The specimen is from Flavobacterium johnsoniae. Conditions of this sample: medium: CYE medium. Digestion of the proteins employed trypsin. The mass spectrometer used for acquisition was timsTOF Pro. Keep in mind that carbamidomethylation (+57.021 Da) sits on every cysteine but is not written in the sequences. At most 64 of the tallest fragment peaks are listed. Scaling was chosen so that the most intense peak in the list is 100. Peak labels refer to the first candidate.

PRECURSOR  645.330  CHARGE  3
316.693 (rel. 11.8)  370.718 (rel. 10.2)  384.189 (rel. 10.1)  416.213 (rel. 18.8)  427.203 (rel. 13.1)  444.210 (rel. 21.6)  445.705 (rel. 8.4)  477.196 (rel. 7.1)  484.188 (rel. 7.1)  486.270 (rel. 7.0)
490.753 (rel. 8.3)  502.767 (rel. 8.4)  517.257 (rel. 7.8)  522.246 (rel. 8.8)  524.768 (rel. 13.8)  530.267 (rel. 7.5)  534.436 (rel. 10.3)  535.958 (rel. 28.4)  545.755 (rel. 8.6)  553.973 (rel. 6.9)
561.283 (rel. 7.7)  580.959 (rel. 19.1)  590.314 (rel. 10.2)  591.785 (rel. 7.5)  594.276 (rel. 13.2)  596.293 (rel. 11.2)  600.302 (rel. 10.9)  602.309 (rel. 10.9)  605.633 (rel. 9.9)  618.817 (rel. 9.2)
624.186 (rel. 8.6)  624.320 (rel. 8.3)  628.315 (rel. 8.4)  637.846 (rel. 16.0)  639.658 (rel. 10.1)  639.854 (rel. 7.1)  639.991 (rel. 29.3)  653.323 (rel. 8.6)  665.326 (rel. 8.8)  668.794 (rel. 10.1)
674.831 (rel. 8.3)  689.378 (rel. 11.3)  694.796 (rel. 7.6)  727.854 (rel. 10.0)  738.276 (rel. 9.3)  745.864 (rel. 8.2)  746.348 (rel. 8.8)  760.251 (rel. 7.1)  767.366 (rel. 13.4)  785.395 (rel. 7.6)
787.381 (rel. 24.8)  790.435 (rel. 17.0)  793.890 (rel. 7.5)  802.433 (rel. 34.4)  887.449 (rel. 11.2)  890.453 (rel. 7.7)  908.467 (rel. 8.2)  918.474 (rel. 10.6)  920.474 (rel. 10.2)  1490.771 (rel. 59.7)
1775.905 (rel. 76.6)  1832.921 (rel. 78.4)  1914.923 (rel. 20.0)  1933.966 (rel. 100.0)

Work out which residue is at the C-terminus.
Lysine, symbol K.

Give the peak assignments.
y5 at 590.31 | y6 at 689.38 | y7 at 790.44 | y11^2+ at 637.85 | y13 at 1490.77 | y14^2+ at 802.43 | y16 at 1775.91 | y17 at 1832.92 | b5 at 444.21 | b9 at 887.45 | b15^2+ at 787.38 | a5 at 416.21 | p-NH3^3+ at 639.66 | p at 1933.97

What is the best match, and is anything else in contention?
- TGN(deam)GLTDKVQETVDNLTK | 0.95

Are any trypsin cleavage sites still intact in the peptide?
Yes; the enzyme missed 1, after K8.